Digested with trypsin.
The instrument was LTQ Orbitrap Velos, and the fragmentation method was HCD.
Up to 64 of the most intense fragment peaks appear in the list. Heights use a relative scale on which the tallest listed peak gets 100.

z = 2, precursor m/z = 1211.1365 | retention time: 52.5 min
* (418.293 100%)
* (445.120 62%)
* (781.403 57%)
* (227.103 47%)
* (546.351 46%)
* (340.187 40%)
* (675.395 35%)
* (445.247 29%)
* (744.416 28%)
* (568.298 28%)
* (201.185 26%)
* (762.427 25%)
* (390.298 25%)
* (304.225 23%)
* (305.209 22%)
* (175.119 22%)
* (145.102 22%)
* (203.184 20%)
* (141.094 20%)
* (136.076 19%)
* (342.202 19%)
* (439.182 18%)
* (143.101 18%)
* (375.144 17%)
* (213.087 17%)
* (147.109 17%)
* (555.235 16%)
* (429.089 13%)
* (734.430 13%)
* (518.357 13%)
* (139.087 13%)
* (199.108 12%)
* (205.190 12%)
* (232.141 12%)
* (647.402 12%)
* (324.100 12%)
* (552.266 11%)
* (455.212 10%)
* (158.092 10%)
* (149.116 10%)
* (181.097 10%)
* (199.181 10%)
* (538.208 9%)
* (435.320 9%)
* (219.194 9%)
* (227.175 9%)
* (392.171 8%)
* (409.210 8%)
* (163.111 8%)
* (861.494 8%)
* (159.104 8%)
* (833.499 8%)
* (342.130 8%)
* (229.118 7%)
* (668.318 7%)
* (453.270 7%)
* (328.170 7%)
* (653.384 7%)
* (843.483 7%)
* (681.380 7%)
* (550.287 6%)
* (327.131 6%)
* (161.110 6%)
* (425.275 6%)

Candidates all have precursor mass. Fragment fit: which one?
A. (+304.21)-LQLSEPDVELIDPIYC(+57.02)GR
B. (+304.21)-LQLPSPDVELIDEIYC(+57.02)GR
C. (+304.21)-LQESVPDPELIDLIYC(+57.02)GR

Chosen: C ((+304.21)-LQESVPDPELIDLIYC(+57.02)GR). The number of matched b and y ions is 7 for A, 7 for B and 11 for C.

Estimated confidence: 99%
Annotated peaks: [(136.076, "imm(Y)"), (158.092, "y1-NH3"), (175.119, "y1"), (199.108, "PE-CO internal"), (199.181, "LI-CO internal"), (213.087, "PD internal"), (227.103, "PE internal"), (227.175, "LI internal"), (229.118, "ID internal"), (232.141, "y2"), (305.209, "intact tag"), (324.100, "YC(+57.02) internal"), (340.187, "PEL internal"), (342.130, "DPE internal"), (342.202, "LID internal"), (375.144, "y3-NH3"), (390.298, "a1"), (392.171, "y3"), (409.210, "VPDP internal"), (418.293, "b1"), (439.182, "PDPE internal"), (453.270, "PELI internal"), (455.212, "DPEL internal"), (518.357, "a2"), (538.208, "y4-NH3"), (546.351, "b2"), (552.266, "PDPEL internal"), (555.235, "y4"), (568.298, "PELID internal"), (647.402, "a3"), (668.318, "y5"), (675.395, "b3"), (681.380, "PELIDL internal"), (734.430, "a4"), (744.416, "b4-H2O"), (762.427, "b4"), (781.403, "y6"), (833.499, "a5"), (843.483, "b5-H2O"), (861.494, "b5")]